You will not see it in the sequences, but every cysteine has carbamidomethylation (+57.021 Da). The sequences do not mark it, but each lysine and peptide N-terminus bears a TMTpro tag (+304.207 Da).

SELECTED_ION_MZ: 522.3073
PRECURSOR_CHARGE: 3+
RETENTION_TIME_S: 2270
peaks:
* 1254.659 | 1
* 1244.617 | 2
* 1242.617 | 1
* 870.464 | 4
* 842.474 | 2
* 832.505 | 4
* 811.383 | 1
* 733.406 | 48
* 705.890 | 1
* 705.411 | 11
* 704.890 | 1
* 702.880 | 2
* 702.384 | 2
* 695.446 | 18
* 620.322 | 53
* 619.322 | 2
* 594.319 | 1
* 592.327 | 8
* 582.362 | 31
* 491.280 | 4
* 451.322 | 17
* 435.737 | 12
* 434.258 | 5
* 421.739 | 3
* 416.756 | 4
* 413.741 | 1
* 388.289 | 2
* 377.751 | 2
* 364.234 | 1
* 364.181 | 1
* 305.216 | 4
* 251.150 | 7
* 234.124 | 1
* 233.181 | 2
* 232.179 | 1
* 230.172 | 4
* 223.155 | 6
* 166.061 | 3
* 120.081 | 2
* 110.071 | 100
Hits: {"EGEIHLMK": "firm, 99%"}
Theoretical neutral mass: 1563.8940 Da
Precursor mass error: +3.9 ppm
Cleavages seen: 7 of 7
Protein: Nesprin-2 (SYNE2, Q8WXH0)
Species: Homo sapiens
Order not shown by the fragments: none
Fragment annotation: 451.322 -> y(1), 582.362 -> y(2), 695.446 -> y(3), 832.505 -> y(4), 416.756 -> y(4)++, 434.258 -> b(1), 491.280 -> b(2), 620.322 -> b(3), 733.406 -> b(4), 870.464 -> b(5), 435.737 -> b(5)++, 592.327 -> a(3), 705.411 -> a(4), 842.474 -> a(5), 223.155 -> internal-IH-CO, 251.150 -> internal-IH, 364.234 -> internal-IHL, 110.071 -> immonium H, 305.216 -> cleaved tag

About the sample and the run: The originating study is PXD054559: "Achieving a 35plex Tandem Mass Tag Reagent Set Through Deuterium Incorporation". Organism: Homo sapiens. Recorded for this sample: material: cells. The digesting enzyme was trypsin. MS2 fragmentation method: HCD.